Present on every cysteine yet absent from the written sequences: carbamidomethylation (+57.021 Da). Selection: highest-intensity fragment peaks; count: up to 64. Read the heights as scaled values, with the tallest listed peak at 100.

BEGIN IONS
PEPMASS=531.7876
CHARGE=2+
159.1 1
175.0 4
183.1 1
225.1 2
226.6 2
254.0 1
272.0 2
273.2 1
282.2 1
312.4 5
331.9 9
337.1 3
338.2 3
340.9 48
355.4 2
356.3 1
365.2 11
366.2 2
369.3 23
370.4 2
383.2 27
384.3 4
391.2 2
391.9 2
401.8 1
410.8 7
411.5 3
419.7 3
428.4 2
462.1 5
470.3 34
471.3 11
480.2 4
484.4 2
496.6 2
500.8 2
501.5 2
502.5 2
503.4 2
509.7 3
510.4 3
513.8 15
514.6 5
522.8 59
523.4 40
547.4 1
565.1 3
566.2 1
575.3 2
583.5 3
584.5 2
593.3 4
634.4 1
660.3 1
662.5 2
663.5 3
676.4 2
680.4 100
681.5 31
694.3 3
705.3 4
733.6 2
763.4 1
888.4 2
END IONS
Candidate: [-17.0265]-QLGTPLTGHR, confident, 99%
Molecular formula: C46H75N15O14
Backbone bonds with an ion: 8 of 9
Neutral mass: 1061.561 Da
Peak assignments: 175.0 y1, 312.4 y2, 369.3 y3, 470.3 y4, 583.5 y5, 680.4 y6, 340.9 y6++, 391.2 y7++, 419.7 y8++, 225.1 b2, 383.2 b4, 480.2 b5, 593.3 b6, 694.3 b7, 331.9 y6-H2O++, 365.2 b4-H2O, 462.1 b5-H2O, 522.8 prec-H2O++, 370.4 y3 isotope, 384.3 b4 isotope, 471.3 y4 isotope, 584.5 y5 isotope, 681.5 y6 isotope

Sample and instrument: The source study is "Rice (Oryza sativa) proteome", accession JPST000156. The sample comes from Oryza sativa. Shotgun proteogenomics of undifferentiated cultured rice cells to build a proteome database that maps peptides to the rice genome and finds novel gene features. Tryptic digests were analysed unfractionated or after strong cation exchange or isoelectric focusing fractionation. The sample: material: undifferentiated cultured cells; extract: tryptic digest. Digestion of the proteins employed trypsin. MS/MS acquired on LTQ Orbitrap. Fragment masses are of low resolution, good to about 0.5 m/z.